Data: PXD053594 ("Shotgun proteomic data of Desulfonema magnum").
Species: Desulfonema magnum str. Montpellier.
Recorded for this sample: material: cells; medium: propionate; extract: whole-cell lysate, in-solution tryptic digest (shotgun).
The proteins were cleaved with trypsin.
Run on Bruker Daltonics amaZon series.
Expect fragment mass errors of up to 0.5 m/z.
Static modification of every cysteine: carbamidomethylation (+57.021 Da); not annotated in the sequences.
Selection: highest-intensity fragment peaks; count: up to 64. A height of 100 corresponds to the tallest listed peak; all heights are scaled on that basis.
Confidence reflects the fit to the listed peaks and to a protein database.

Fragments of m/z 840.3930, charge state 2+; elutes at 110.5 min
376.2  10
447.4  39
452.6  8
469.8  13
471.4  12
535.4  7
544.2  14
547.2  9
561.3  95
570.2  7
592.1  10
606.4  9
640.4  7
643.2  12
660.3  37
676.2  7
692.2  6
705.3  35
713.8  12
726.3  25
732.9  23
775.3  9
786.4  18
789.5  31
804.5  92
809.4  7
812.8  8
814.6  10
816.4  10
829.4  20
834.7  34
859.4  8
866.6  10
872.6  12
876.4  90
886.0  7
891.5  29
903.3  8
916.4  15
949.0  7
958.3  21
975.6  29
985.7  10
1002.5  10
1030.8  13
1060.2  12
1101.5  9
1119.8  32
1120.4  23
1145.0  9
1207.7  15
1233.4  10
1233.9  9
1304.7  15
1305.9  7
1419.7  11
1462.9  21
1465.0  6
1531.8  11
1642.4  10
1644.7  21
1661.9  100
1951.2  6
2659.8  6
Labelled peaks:
561.3  y(5)
804.5  b(7)
876.4  y(8)
447.4  y(4)
660.3  y(6)
705.3  b(6)
1119.8  b(10)
789.5  y(7)
891.5  b(8)
975.6  y(9)
786.4  b(7)-18
1304.7  b(12)
544.2  y(5)-17
376.2  y(3)
1002.5  b(9)-18
1101.5  b(10)-18
859.4  y(8)-17
Proposed sequence: AYVEELVSEVNANDK, probability 99%
Modifications: none
Monoisotopic mass: 1678.8050 Da
Error: -20.0 ppm
Explained intensity: 48%
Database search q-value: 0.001
Observed mass: 1678.771 Da